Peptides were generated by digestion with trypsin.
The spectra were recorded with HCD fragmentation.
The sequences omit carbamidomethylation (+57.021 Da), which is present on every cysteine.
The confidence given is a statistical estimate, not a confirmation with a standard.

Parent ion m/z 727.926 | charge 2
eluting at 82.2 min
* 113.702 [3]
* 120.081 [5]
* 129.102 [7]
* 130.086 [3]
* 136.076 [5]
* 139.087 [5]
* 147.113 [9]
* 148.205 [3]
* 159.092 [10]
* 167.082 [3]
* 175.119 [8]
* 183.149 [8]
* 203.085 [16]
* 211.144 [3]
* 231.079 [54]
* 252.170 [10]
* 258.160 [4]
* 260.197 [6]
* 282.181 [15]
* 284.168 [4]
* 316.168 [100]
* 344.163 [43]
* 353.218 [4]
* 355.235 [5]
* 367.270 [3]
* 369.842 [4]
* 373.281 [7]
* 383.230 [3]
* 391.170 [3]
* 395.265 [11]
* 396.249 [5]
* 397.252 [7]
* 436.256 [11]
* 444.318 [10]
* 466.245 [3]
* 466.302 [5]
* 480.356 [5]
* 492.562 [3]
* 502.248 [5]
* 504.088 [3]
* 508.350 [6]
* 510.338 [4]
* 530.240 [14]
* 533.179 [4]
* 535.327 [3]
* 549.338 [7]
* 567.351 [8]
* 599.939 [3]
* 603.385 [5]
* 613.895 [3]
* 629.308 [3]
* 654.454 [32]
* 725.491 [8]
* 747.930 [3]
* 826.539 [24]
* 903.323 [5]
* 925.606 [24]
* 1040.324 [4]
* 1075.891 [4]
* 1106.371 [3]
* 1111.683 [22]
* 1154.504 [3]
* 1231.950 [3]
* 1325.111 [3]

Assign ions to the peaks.
- 147.113: y1 +K
- 260.197: y2 +L
- 373.281: y3 +L
- 444.318: y4 +A
- 654.454: y6 +PI
- 725.491: y7 +A
- 826.539: y8 +T
- 925.606: y9 +V
- 1111.683: y10 +W
- 231.079: b2 +(ac)-MG
- 344.163: b3 +L
- 530.240: b4 +W
- 629.308: b5 +V
- 129.102: y1-H2O
- 130.086: y1-NH3
- 203.085: a2
- 316.168: a3
- 502.248: a4
- 183.149: internal PI-CO
- 211.144: internal PI
- 282.181: internal API
- 353.218: internal APIA
- 383.230: internal TAPI
- 395.265: internal PIAL
- 508.350: internal PIALL
- 159.092: imm. W

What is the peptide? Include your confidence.
1. (ac)-MGLWVTAPIALLK [0.99]

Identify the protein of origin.
CDP-diacylglycerol--inositol 3-phosphatidyltransferase (CDIPT, O14735), residues 174 to 186.

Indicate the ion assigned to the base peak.
That peak, m/z 316.168, is a3: the first 3 residues (MGL), charge 1+, minus CO.

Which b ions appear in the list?
b2, b3, b4 and b5.